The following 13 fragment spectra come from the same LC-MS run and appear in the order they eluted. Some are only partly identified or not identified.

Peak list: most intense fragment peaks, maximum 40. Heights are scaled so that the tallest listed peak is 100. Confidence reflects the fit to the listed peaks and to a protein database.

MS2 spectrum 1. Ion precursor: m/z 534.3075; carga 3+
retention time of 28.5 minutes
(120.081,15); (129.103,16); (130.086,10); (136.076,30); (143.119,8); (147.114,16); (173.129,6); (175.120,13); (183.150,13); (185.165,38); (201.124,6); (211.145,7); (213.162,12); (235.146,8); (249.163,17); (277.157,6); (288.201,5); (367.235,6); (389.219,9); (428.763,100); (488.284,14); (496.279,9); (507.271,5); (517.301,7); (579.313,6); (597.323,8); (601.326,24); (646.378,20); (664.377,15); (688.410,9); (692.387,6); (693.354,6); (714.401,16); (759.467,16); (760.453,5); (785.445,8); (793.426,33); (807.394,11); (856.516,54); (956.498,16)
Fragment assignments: 129.103 (y1-H2O), 130.086 (y1-NH3), 147.114 (y1), 367.235 (b3-H2O), 389.219 (y4), 488.284 (y5), 601.326 (b5), 688.410 (y7), 714.401 (b6), 785.445 (b7)
Candidate: K(me)ELSEIAQSIVANGK (70%); KE(me)LSEIAQSIVANGK (15%)
Same sequence; the site is what is uncertain.
Protein: Fructose-bisphosphate aldolase B (ALDOB, P05062)
Neutral mass: 1599.901 Da

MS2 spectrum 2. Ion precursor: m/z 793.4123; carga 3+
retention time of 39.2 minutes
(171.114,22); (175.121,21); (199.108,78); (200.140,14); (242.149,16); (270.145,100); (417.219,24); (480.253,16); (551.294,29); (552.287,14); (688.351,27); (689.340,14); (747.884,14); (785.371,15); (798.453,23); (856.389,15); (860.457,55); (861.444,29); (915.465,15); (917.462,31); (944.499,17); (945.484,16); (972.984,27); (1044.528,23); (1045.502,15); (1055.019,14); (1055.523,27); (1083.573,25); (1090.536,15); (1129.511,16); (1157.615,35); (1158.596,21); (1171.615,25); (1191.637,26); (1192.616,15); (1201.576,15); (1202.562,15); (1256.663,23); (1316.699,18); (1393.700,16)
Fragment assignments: 171.114 (a2), 175.121 (y1), 199.108 (b2), 242.149 (a3), 270.145 (b3), 417.219 (b4), 480.253 (y4), 551.294 (y5), 688.351 (y6), 747.884 (y13^2+), 860.457 (y15^2+), 915.465 (y8), 917.462 (y16^2+), 972.984 (y17-NH3^2+), 1044.528 (y9), 1055.019 (y18^2+), 1055.523 (y18^2+ isotope), 1090.536 (y19^2+), 1157.615 (y10), 1256.663 (y11), 1316.699 (b12-H2O)
Candidate: (fo)-AVAFQNPQTHVIENLHAAAYR (85%)
Modified residues: formylation on the N-terminus
Protein: Cytochrome b-c1 complex subunit 2, mitochondrial (UQCRC2, P22695)
Neutral mass: 2377.215 Da

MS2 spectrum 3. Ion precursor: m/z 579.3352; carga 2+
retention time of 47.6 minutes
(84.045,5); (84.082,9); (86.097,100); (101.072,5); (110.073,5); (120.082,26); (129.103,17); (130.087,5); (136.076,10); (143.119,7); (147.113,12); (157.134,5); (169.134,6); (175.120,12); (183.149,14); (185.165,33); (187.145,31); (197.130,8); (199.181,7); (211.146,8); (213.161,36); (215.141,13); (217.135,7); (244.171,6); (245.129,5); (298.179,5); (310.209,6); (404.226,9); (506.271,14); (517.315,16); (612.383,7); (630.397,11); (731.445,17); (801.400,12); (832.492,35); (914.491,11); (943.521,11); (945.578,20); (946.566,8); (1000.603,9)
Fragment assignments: none made
Candidate: unidentified
Neutral mass: 1156.656 Da

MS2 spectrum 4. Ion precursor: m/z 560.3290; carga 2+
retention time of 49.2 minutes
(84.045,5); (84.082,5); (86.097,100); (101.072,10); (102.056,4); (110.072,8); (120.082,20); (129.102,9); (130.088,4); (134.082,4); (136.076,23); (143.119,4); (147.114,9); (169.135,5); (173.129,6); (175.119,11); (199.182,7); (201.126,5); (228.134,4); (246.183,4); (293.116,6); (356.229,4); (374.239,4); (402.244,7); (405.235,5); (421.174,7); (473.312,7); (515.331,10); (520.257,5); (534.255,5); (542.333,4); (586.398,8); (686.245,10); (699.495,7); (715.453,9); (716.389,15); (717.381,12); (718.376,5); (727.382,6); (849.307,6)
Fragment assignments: 84.045 (imm Q-NH3), 84.082 (imm K-NH3), 86.097 (imm L/I), 101.072 (imm Q), 102.056 (a1), 129.102 (y1-H2O), 130.088 (y1-NH3), 136.076 (imm Y), 147.114 (y1), 228.134 (internal VQ), 246.183 (y2), 293.116 (b2), 356.229 (y3-H2O), 374.239 (y3), 421.174 (b3), 473.312 (y4), 534.255 (b4), 586.398 (y5)
Candidate: (fo)-TYQLLVQVK (85%)
Modified residues: formylation on the N-terminus
Protein: Cadherin-16 (CDH16, O75309)
Neutral mass: 1118.643 Da

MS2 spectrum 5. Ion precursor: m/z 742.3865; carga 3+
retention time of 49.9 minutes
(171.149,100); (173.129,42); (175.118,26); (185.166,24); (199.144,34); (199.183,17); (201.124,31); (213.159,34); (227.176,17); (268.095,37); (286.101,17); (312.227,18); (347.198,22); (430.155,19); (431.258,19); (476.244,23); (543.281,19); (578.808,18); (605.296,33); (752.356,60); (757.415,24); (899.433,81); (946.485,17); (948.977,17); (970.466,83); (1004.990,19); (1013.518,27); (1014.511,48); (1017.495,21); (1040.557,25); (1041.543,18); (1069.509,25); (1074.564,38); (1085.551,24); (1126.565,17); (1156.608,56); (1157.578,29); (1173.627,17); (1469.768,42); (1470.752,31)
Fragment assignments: none made
Candidate: unknown
Neutral mass: 2224.138 Da

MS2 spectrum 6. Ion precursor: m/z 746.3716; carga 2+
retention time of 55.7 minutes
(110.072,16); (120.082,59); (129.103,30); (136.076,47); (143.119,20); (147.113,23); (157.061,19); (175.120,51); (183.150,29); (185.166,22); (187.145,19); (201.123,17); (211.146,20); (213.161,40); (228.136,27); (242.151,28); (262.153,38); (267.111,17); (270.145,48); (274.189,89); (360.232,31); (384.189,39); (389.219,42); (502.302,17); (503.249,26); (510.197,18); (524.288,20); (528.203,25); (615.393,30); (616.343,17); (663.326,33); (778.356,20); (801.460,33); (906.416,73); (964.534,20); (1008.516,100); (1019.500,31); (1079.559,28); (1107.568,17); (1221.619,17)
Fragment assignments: 136.076 (imm Y), 157.061 (b1), 175.120 (y1), 267.111 (b2-H2O), 274.189 (y2), 389.219 (y3), 502.302 (y4), 510.197 (b4-H2O), 528.203 (b4), 615.393 (y5), 801.460 (y6), 964.534 (y7), 1079.559 (y8)
Candidate: (fo)-QQQDYWLIDVR (90%)
Modified residues: formylation on the N-terminus
Protein: Aminopeptidase N (ANPEP, P15144)
Neutral mass: 1490.729 Da

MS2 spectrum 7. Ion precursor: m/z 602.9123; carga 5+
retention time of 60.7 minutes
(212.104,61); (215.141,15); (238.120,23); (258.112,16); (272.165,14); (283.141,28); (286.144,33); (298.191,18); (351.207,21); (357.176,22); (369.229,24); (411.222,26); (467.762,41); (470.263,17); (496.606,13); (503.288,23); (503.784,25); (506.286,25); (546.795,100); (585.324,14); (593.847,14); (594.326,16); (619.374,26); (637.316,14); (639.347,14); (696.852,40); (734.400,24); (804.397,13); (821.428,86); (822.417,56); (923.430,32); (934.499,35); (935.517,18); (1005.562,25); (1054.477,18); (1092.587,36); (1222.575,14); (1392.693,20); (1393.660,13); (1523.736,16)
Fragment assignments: none made
Candidate: unidentified
Neutral mass: 3009.525 Da

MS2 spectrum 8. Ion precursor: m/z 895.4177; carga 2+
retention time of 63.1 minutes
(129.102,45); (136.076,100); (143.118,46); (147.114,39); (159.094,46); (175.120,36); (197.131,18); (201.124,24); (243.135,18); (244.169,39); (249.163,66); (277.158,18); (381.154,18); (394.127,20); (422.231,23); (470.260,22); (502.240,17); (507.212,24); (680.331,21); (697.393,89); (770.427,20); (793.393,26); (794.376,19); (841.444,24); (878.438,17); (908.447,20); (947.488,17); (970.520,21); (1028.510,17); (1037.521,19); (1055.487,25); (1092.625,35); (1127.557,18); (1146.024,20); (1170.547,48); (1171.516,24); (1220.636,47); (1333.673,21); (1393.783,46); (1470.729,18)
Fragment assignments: 129.102 (y1-H2O), 136.076 (imm Y), 147.114 (y1), 201.124 (y2-NH3), 249.163 (a2), 277.158 (b2), 394.127 (internal YDD), 507.212 (b4), 680.331 (y5), 908.447 (y7), 1037.521 (y8-H2O), 1170.547 (y9)
Candidate: LYDDIDFDIEE(cam)FAK (35%); LYDDIDFDIE(cam)EFAK (35%)
Same sequence; the site is what is uncertain.
Neutral mass: 1788.821 Da

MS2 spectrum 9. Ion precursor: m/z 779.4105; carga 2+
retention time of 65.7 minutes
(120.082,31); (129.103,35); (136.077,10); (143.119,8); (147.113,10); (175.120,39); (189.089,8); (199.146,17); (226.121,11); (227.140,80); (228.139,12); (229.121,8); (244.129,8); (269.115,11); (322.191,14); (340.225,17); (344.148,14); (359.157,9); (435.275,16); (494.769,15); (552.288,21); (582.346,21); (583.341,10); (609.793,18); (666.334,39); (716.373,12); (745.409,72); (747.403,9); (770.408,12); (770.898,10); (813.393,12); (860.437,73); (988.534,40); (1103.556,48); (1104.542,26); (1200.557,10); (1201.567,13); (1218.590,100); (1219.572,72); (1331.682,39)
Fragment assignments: 120.082 (imm F), 136.077 (imm Y), 175.120 (y1), 199.146 (a2), 227.140 (b2), 229.121 (internal LD), 244.129 (internal DK), 322.191 (y2), 340.225 (b3), 344.148 (internal LDD), 359.157 (internal DDK), 435.275 (y3), 494.769 (y7^2+), 552.288 (y8^2+), 582.346 (y4), 609.793 (y9^2+), 666.334 (y10^2+), 745.409 (y5), 770.408 (precursor-H2O^2+), 770.898 (precursor-NH3^2+), 813.393 (b7), 860.437 (y6), 988.534 (y7), 1103.556 (y8), 1200.557 (y9-H2O), 1201.567 (y9-NH3), 1218.590 (y9), 1331.682 (y10)
Candidate: (fo)-VVLDDKDYFLFR (85%)
Modified residues: formylation on the N-terminus
Protein: 10 kDa heat shock protein, mitochondrial (HSPE1, P61604)
Neutral mass: 1556.806 Da

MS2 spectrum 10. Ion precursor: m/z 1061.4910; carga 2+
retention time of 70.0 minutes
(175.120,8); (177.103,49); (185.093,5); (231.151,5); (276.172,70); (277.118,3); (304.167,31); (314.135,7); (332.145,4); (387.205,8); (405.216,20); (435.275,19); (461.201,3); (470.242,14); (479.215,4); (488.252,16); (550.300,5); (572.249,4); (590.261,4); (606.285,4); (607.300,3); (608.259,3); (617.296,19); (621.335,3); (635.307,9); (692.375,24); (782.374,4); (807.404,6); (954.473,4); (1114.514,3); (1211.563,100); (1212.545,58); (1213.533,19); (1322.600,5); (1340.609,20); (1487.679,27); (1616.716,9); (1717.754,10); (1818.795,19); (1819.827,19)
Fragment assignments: 175.120 (y1), 177.103 (a1), 276.172 (a2), 277.118 (internal EF), 304.167 (b2), 314.135 (internal TTE-H2O), 332.145 (internal TTE), 387.205 (b3-H2O), 405.216 (b3), 435.275 (y3), 479.215 (internal TTEF), 488.252 (b4-H2O), 550.300 (y4), 606.285 (y10^2+), 617.296 (b5-H2O), 621.335 (y5), 635.307 (b5), 692.375 (y6), 782.374 (b6), 807.404 (y7), 954.473 (y8), 1114.514 (y9), 1211.563 (y10), 1322.600 (y11-H2O), 1340.609 (y11), 1487.679 (y12), 1616.716 (y13), 1717.754 (y14), 1818.795 (y15)
Candidate: (cam)-FVTTEFEPC(cam)FDAADFIR (70%)
Neutral mass: 2120.967 Da

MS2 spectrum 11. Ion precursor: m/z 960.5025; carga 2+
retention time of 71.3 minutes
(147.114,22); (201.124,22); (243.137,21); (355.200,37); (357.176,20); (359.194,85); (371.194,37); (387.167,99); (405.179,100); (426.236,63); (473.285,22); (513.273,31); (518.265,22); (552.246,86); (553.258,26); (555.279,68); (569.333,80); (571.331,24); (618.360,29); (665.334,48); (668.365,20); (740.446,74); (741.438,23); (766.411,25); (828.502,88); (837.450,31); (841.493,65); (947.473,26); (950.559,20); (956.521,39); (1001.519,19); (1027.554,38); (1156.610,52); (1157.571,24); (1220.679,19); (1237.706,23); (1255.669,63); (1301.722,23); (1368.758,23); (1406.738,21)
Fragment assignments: 387.167 (b4-H2O), 405.179 (b4), 473.285 (y4), 552.246 (b5), 665.334 (b6), 740.446 (y7), 837.450 (y16^2+), 841.493 (y8), 956.521 (y9), 1027.554 (y10), 1156.610 (y11), 1255.669 (y12), 1368.758 (y13)
Candidate: (fo)-AFTGFIVEADTPGIQIGR (85%)
Modified residues: formylation on the N-terminus
Protein: Medium-chain specific acyl-CoA dehydrogenase, mitochondrial (ACADM, P11310)
Neutral mass: 1918.990 Da

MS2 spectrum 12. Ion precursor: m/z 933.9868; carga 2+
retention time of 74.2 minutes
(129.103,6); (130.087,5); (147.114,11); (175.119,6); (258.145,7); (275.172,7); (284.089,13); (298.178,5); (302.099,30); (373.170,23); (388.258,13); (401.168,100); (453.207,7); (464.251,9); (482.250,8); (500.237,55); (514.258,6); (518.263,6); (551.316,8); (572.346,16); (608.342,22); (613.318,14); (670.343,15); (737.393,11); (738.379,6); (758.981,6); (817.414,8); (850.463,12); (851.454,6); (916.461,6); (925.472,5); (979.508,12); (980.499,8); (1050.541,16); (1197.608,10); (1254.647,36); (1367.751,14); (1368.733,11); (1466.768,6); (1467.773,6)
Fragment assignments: 129.103 (y1-H2O), 130.087 (y1-NH3), 147.114 (y1), 258.145 (y2-NH3), 275.172 (y2), 284.089 (b3-H2O), 302.099 (b3), 373.170 (a4), 388.258 (y3), 401.168 (b4), 500.237 (b5), 551.316 (y4), 608.342 (y5), 613.318 (b6), 670.343 (b7), 737.393 (y6), 817.414 (b8), 850.463 (y7), 925.472 (precursor-NH3^2+), 979.508 (y8), 1050.541 (y9), 1197.608 (y10), 1254.647 (y11), 1466.768 (y13), 1467.773 (y13 isotope)
Candidate: (fo)-ASDVVLGFAELEGYLQK (90%)
Modified residues: formylation on the N-terminus
Protein: Galactose mutarotase (GALM, Q96C23)
Neutral mass: 1865.959 Da

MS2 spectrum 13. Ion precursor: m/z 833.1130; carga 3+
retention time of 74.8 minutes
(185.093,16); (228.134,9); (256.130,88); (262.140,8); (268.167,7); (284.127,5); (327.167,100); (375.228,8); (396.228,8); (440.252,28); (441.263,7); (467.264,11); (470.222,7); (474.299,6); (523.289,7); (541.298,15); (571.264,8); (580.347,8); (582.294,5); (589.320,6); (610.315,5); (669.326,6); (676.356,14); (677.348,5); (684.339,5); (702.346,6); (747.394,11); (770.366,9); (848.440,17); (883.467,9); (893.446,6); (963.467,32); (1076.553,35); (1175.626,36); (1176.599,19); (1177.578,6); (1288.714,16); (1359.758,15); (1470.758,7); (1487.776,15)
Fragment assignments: 185.093 (b2), 228.134 (a3), 256.130 (b3), 262.140 (y2), 268.167 (internal PAV), 284.127 (internal DPA), 327.167 (b4), 375.228 (y3), 396.228 (internal PAVQ), 440.252 (b5), 467.264 (internal PAVQA), 474.299 (y4), 523.289 (b6-H2O), 541.298 (b6), 580.347 (internal PAVQAI), 589.320 (y5), 610.315 (b7-H2O), 676.356 (y6), 747.394 (y7), 848.440 (y8), 893.446 (b10-H2O), 963.467 (y9), 1076.553 (y10), 1175.626 (y11), 1288.714 (y12), 1359.758 (y13), 1470.758 (y14-NH3), 1487.776 (y14)
Candidate: (fo)-GVAALTSDPAVQAIVLDTASDVLDK (90%)
Modified residues: formylation on the N-terminus
Protein: Talin-1 (TLN1, Q9Y490)
Neutral mass: 2496.317 Da

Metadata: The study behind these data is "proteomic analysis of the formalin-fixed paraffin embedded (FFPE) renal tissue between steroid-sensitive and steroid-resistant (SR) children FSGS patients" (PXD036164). Material from Homo sapiens was analysed. Sample details: material: kidney biopsy, formalin-fixed paraffin-embedded; clinical group: focal segmental glomerulosclerosis (children). Digestion was done with trypsin. Fragmentation was carried out by HCD, with Q Exactive HF as the instrument.